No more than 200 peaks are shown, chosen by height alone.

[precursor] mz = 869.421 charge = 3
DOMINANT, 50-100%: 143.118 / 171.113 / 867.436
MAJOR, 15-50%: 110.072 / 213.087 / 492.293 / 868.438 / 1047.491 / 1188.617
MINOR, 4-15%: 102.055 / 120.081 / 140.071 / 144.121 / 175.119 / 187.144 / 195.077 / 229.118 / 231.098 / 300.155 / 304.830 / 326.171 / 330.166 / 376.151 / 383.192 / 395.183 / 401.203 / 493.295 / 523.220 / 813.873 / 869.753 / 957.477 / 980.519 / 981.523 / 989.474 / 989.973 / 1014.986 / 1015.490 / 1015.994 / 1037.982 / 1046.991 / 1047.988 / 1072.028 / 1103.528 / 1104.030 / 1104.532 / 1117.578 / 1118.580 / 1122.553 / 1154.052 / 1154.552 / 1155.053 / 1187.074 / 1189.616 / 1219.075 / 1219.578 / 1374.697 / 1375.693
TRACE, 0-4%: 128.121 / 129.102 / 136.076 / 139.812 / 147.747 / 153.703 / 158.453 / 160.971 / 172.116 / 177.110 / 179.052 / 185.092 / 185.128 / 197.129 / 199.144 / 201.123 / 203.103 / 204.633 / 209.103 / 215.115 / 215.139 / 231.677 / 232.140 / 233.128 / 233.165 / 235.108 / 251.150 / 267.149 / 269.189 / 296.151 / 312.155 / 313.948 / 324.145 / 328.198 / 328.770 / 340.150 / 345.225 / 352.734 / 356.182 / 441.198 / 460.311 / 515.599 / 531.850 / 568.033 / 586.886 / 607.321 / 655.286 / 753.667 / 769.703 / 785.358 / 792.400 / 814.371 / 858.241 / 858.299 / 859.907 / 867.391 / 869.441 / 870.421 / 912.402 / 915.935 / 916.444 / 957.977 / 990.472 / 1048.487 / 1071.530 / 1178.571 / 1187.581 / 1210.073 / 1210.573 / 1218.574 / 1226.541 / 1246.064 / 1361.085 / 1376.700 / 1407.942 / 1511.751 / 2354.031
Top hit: AVETIDFM[+15.9949]TAHWAHLPYDFLGR
ID confidence: high
Formula: C121H172N30O33S | Intensity explained: 78% | Protein match: GMP synthase [glutamine-hydrolyzing] (guaA, P64295) | Residues: 474-495 | Stretches of unproven order: A1-V2, M8-A10, P16-Y17
Peaks accounted for:
- Imm-E, 102.055
- Imm-H, 110.072
- Imm-F, 120.081
- Imm-Y, 136.076
- a2, 143.118
- a2 13C, 144.121
- b2, 171.113
- b2 13C, 172.116
- y1, 175.119
- internal-TI-CO, 187.144
- internal-TI-H2O, 197.129
- internal-VE-CO, 201.123
- internal-ET-CO, 203.103
- internal-AH, 209.103
- internal-ET-H2O, 213.087
- y2-NH3, 215.115
- internal-TI, 215.139
- internal-VE, 229.118
- internal-ET, 231.098
- y2, 232.140
- internal-HL, 251.150
- internal-HW-CO, 296.151
- b3, 300.155
- internal-VET-H2O, 312.155
- internal-HW, 324.145
- y3-NH3, 328.198
- internal-VET, 330.166
- y3, 345.225
- internal-PYD, 376.151
- b4-H2O, 383.192
- internal-AHW, 395.183
- b4, 401.203
- y4, 492.293
- y4 13C, 493.295
- internal-IDFM[+15.9949], 523.220
- y5, 607.321
- y19+++, 769.703
- b14++, 813.873
- b14++ 13C, 814.371
- y7, 867.436
- y7 13C, 868.438
- y7 13C2, 869.441
- y15++, 915.935
- y15++ 13C, 916.444
- y16-CH4SO++, 957.477
- y16-CH4SO++ 13C, 957.977
- y8, 980.519
- y8 13C, 981.523
- y16++, 989.474
- y16++ 13C, 989.973
- y16++ 13C2, 990.472
- y17-CH4SO++, 1014.986
- y17-CH4SO++ 13C, 1015.490
- y17-CH4SO++ 13C2, 1015.994
- y17-H2O++, 1037.982
- y17++, 1046.991
- y17++ 13C, 1047.491
- y17++ 13C2, 1047.988
- y17++ 13C3, 1048.487
- y18-CH4SO++, 1071.530
- y18-CH4SO++ 13C, 1072.028
- y18++, 1103.528
- y18++ 13C, 1104.030
- y18++ 13C2, 1104.532
- y9, 1117.578
- y9 13C, 1118.580
- y19++, 1154.052
- y19++ 13C, 1154.552
- y19++ 13C2, 1155.053
- y10, 1188.617
- y10 13C, 1189.616
- y20++, 1218.574
- y11, 1374.697
- y11 13C, 1375.693
- y11 13C2, 1376.700
- y12, 1511.751

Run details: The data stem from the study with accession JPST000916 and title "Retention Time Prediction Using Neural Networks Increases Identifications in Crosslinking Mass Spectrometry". The sample derives from Escherichia coli. Sample details: strain: K-12 BW25113; material: cell lysate (soluble high molecular weight proteome); treatment: crosslinked with disuccinimidyl suberate; extract: SEC fractions pooled, SCX and hSAX fractionation; fraction: SCX 18, hSAX 10. The protein sample was treated with trypsin for digestion. The instrument in this experiment was Q Exactive.